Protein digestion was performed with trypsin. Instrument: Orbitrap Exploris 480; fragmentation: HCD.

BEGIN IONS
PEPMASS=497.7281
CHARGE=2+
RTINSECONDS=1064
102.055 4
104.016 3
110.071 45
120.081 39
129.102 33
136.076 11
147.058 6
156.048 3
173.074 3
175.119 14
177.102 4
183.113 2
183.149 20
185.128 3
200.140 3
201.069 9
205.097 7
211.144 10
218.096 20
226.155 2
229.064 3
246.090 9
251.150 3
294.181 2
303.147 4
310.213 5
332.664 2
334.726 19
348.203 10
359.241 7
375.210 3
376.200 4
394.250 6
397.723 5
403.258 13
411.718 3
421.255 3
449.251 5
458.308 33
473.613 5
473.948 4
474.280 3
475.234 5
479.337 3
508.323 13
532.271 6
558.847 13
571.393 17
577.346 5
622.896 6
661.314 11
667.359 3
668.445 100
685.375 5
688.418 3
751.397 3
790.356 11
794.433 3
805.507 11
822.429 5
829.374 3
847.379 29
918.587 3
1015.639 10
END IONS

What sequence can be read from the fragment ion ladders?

Precursor record: m/z 497.7281 | charge 2+ | neutral mass 993.442 Da.

y ladder from the C-terminus, baseline water + proton = 19.018:
y1 175.119: +156.101 = R
y? 532.271: +357.152 = a gap that this step does not resolve
y? 661.314: +129.043 = E
y? 790.356: +129.042 = E
y? 847.379: +57.023 = G
Delta (MH+ - last y): 147.07 = F

Reading, N- to C-terminus: FGEE[357.152]R (unresolved stretches are given as masses).

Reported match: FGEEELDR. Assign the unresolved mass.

ELD weighs 357.154, for the gap of 357.152.
Its calculated mass is 993.440 Da, and the precursor gives 993.442.

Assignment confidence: secure, 99%
Interpreted peaks: 102.06 imm E, 120.08 imm F, 175.12 y1, 177.10 a2, 205.10 b2, 532.27 y4, 661.31 y5, 790.36 y6, 829.37 y7-H2O, 847.38 y7